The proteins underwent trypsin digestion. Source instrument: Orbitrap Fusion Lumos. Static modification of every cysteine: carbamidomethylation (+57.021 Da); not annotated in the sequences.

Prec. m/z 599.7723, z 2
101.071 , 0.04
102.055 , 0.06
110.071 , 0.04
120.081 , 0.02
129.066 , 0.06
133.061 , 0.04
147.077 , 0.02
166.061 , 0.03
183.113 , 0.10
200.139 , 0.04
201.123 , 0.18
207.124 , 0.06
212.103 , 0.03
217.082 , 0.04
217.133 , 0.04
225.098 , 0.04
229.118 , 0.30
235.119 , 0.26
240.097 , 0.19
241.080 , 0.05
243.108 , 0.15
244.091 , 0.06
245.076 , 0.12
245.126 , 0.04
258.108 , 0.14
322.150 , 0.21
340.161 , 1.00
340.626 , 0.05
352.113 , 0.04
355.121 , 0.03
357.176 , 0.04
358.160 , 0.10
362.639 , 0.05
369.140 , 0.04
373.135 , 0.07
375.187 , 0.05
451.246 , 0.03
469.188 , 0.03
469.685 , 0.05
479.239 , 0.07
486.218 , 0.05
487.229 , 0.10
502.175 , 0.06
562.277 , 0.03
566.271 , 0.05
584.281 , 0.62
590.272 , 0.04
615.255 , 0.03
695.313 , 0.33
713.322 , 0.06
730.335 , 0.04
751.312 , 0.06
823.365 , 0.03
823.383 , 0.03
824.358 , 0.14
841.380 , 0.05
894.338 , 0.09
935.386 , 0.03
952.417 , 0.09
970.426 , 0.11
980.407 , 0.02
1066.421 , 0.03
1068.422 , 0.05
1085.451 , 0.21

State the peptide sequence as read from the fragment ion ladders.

With a charge of 2+, the precursor at m/z 599.7723 amounts to 1197.530 Da as a neutral molecule.

The y series is read from the C-terminus and starts from water plus a proton (19.018):
y2 243.108: +224.090 = a mass that would fit H + S
y3 340.161: +97.053 = P
y4 487.229: +147.068 = F
y5 584.281: +97.052 = P
y6 713.322: +129.041 = E
y7 841.380: +128.058 = Q
y8 970.426: +129.046 = E
y9 1085.451: +115.025 = D
Spacing between the final y ion and MH+: 113.09 = L/I

Here is the b series, read from the N-terminus and starting from a proton (1.007):
b2 229.118: +228.111 = a mass that would fit D + L/I, or E + V, or M + P
b3 358.160: +129.042 = E
b4 486.218: +128.058 = Q
b5 615.255: +129.037 = E

From these steps alone: LDEQEPFP[224.090 Da]. I and L are not distinguished.

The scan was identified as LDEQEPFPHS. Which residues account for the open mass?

224.090 = HS (calculated 224.091)
Its calculated mass is 1197.530 Da, and the precursor gives 1197.530.

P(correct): 0.99
Ions assigned:
| m/z | ion |
|---|---|
| 101.071 | immonium Q |
| 102.055 | immonium E |
| 110.071 | immonium H |
| 120.081 | immonium F |
| 201.123 | a2 |
| 207.124 | internal-PH-CO |
| 217.082 | internal-DE-CO |
| 217.133 | internal-PF-CO |
| 225.098 | y2-H2O |
| 229.118 | b2 |
| 235.119 | internal-PH |
| 240.097 | internal-EQ-H2O |
| 243.108 | y2 |
| 245.076 | internal-DE |
| 245.126 | internal-PF |
| 258.108 | internal-EQ |
| 322.150 | y3-H2O |
| 340.161 | y3 |
| 355.121 | internal-DEQ-H2O |
| 358.160 | b3 |
| 373.135 | internal-DEQ |
| 469.188 | b4-NH3 |
| 479.239 | internal-PFPH |
| 486.218 | b4 |
| 487.229 | y4 |
| 502.175 | internal-DEQE |
| 566.271 | y5-H2O |
| 584.281 | y5 |
| 615.255 | b5 |
| 695.313 | y6-H2O |
| 713.322 | y6 |
| 823.365 | y7-H2O |
| 824.358 | y7-NH3 |
| 841.380 | y7 |
| 952.417 | y8-H2O |
| 970.426 | y8 |
| 1068.422 | y9-NH3 |
| 1085.451 | y9 |